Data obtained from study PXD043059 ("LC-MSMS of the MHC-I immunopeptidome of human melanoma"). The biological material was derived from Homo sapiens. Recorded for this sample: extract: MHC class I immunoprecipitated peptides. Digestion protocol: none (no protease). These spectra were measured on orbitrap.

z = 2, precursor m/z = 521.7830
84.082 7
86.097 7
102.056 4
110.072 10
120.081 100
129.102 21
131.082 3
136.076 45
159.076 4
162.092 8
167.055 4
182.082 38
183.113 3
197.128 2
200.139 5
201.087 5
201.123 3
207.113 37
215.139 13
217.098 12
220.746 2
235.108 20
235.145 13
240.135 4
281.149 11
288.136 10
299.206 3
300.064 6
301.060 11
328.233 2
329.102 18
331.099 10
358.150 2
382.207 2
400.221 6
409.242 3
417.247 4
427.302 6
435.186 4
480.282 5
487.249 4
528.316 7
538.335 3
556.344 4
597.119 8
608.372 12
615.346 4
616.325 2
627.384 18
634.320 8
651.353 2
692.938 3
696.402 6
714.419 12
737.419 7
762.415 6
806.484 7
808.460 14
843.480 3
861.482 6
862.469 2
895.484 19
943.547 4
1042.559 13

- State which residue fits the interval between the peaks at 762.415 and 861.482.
  Between the peaks lies a gap of 99.067, matching valine (V), for which the residue mass is 99.068.

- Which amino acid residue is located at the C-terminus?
  It is tyrosine (Y).

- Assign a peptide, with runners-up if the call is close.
  1. FSAEKAKVY: very strong, 99%

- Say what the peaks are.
  84.082 immonium K-NH3 | 102.056 immonium E | 120.081 immonium F | 131.082 int SA-CO | 136.076 immonium Y | 159.076 int SA | 182.082 y1 | 200.139 int KA | 201.087 int AE | 207.113 a2 | 217.098 b2-H2O | 235.108 b2 | 281.149 y2 | 288.136 b3-H2O | 299.206 int AKV | 328.233 int KAK | 400.221 int AEKA | 409.242 y3 | 427.302 int KAKV | 435.186 b4 | 480.282 y4 | 608.372 y5 | 634.320 b6 | 737.419 y6 | 762.415 b7 | 808.460 y7 | 843.480 b8-H2O | 861.482 b8 | 895.484 y8 | 1042.559 p

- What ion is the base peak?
  The signal at m/z 120.081 is annotated immonium F: the immonium ion of phenylalanine.

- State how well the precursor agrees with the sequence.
  Using the theoretical m/z of 521.7820, one obtains an error of +1.9 ppm.

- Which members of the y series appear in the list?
  y1, y2, y3, y4, y5, y6, y7 and y8.